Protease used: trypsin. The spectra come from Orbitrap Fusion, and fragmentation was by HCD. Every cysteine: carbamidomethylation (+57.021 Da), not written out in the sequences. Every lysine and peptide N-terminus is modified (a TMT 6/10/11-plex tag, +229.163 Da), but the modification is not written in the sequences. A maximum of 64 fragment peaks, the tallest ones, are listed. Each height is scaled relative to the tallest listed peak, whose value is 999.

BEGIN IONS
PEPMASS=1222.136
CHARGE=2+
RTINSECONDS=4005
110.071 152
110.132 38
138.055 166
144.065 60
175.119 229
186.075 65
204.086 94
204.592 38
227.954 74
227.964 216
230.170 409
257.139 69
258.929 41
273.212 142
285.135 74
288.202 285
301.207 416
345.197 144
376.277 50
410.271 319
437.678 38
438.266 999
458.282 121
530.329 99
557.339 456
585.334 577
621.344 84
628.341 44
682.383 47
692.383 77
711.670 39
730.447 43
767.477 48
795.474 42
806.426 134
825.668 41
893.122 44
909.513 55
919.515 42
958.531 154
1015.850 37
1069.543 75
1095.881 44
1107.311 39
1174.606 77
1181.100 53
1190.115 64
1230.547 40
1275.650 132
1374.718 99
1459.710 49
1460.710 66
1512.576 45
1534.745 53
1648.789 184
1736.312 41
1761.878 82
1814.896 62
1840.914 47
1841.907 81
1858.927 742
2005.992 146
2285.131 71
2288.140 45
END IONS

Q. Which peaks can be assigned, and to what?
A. b2+ = 438.27 | y16+ = 1858.93 | b3+ = 585.33 | a3+ = 557.34 | b1+ = 301.21 | whole tag = 230.17 | a2+ = 410.27 | y2+ = 288.20 | y1+ = 175.12 | y14+ = 1648.79 | y8+ = 958.53 | imm. H = 110.07 | y17+ = 2005.99 | a1+ = 273.21 | y11+ = 1275.65 | y4+ = 530.33 | y12+ = 1374.72 | y15+ = 1761.88 | y16-NH3+ = 1841.91 | y10+ = 1174.61 | b7+ = 1069.54 | int(HF) = 285.14 | int(HF-CO) = 257.14 | b6+ = 909.51 | y13+ = 1534.75 | a5+ = 767.48 | b4+ = 682.38 | y16-H2O+ = 1840.91 | y6+ = 730.45 | b5+ = 795.47

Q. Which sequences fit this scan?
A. AHFPINCVTSENNTVIEIR - 99%

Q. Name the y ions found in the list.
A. y1, y2, y4, y6, y8, y10, y11, y12, y13, y14, y15, y16 and y17.